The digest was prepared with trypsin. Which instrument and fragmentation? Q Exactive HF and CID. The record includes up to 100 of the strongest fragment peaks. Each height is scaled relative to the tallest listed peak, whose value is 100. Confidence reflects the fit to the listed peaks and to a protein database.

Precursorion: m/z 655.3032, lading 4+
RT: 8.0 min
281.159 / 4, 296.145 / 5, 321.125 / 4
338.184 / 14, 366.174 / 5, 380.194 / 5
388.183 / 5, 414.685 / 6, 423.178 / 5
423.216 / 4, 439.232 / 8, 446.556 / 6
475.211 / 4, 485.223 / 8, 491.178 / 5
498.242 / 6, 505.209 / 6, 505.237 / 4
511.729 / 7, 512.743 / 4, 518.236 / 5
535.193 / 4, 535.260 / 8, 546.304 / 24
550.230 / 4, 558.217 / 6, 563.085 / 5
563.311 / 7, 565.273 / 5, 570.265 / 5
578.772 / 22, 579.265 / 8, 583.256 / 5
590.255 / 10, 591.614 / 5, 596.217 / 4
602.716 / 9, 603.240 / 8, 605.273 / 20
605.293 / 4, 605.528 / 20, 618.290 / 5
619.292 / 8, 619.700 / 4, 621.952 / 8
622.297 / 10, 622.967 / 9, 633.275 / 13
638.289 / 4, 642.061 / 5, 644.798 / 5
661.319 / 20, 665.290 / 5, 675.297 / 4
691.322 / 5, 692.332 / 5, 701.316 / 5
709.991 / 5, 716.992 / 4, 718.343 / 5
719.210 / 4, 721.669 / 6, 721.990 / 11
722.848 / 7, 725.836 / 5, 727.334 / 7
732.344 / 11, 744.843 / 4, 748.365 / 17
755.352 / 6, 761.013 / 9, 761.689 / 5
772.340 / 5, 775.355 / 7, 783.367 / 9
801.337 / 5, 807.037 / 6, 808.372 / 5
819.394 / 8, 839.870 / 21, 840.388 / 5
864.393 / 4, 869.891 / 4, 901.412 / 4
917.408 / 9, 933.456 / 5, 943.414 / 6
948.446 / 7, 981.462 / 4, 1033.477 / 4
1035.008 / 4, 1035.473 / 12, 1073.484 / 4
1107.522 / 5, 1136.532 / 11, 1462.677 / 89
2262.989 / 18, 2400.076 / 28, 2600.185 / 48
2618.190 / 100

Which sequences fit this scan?
SLHTNSN(+0.98)GKSEPQTTSEASDKENR (95%)

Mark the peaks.
ion	m/z
precursor	2618.190
y13	1462.677
y22-18	2400.076
y4	546.304
b11^2	578.772
y15^2	839.870
y22^4+i	605.528
y5	661.319
y22^4	605.273
y21-18	2262.989
y6	748.365
b3	338.184
y9	1035.473
y10	1136.532
b6-18	622.297
y21^3	761.013
b15-18^2	783.367
y7	819.394
y11^2	619.292
b4	439.232
y17^3	621.952
b5-18	535.260
y20^3	727.334
y8	948.446
y13-18^2	722.848
y6-17^2	366.174
b12-18^2	618.290
int SN(+0.98)GK	388.183
y9^2	518.236
b13^2	691.322
y19^2	1033.477
b10-18^2	505.237